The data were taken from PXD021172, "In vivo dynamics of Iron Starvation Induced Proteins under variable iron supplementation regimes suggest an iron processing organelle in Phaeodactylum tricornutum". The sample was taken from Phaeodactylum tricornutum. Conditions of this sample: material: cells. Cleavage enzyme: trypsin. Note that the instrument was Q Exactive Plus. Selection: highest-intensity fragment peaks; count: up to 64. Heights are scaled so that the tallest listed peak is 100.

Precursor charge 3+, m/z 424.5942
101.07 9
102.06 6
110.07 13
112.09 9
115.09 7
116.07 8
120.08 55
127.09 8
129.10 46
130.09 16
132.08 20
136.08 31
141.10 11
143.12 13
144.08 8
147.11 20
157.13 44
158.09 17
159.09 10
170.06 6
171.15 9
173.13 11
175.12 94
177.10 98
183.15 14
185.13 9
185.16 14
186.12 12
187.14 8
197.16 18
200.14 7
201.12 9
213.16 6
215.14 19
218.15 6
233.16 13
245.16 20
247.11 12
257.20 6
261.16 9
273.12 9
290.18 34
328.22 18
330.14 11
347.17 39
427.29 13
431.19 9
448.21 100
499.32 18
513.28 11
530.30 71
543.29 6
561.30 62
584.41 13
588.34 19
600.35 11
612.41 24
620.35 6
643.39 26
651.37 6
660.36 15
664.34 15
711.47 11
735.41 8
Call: [Carbamidomethyl]-KVTLLVITGDR
Estimated confidence: 0.35
Also possible: K[Carbamidomethyl]VTLLVITGDR (prob. 0.15); other (prob. 0.50)
Fragment matches under the best match: imm(R-NH3) at 112.09; y1-NH3 at 158.09; y1 at 175.12; b1 at 186.12; a2 at 257.20; y2-NH3 at 273.12; int(TLL) at 328.22; y3-NH3 at 330.14; y3 at 347.17; int(VTLL) at 427.29; y4-NH3 at 431.19; y4 at 448.21; b4 at 499.32; y5-H2O at 543.29; y5 at 561.30; a5 at 584.41; b5 at 612.41; y6 at 660.36; b6 at 711.47